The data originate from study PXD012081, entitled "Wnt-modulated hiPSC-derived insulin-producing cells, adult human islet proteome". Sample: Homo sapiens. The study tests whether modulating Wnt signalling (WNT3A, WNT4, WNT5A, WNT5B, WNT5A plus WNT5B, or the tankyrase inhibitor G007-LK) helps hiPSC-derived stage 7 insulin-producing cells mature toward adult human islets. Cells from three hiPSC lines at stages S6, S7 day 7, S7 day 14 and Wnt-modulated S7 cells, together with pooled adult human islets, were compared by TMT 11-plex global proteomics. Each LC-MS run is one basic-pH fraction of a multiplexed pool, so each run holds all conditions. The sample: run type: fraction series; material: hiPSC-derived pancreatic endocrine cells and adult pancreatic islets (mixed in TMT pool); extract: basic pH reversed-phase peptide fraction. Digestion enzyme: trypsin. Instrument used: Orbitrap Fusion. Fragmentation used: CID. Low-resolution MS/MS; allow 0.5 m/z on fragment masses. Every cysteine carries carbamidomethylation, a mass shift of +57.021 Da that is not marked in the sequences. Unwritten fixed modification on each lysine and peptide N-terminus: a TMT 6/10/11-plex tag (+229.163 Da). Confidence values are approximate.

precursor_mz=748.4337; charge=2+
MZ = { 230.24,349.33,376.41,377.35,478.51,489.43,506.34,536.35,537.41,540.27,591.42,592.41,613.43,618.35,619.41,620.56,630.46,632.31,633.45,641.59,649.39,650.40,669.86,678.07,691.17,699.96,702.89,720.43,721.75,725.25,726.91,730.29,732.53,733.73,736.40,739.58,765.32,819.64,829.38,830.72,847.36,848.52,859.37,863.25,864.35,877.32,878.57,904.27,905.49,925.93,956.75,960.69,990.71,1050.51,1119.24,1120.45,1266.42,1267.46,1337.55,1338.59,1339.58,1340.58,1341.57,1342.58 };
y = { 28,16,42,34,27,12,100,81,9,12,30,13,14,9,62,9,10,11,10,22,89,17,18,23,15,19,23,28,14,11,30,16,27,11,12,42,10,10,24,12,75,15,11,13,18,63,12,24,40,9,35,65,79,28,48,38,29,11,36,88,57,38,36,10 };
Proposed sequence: FEIEVLCK 0.99
Mods: only the fixed ones; Chemical formula: C63[13C]8H116N12[15N]2O18S; Error: +0.4 ppm; Bond coverage: 5 of 7; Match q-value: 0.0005; Taxon: Homo sapiens
Matched peaks: a1 = 349.33 | y1 = 376.41 | a2 = 478.51 | b2 = 506.34 | y2 = 536.35 | y2 isotope = 537.41 | a3 = 591.42 | b3 = 619.41 | b3 isotope = 620.56 | y3-NH3 = 632.31 | y3 = 649.39 | y3 isotope = 650.40 | b4-H2O = 730.29 | p-H2O++ = 739.58 | b5-H2O = 829.38 | b5 = 847.36 | b5 isotope = 848.52 | y5 = 877.32 | b6 = 960.69 | y6 = 990.71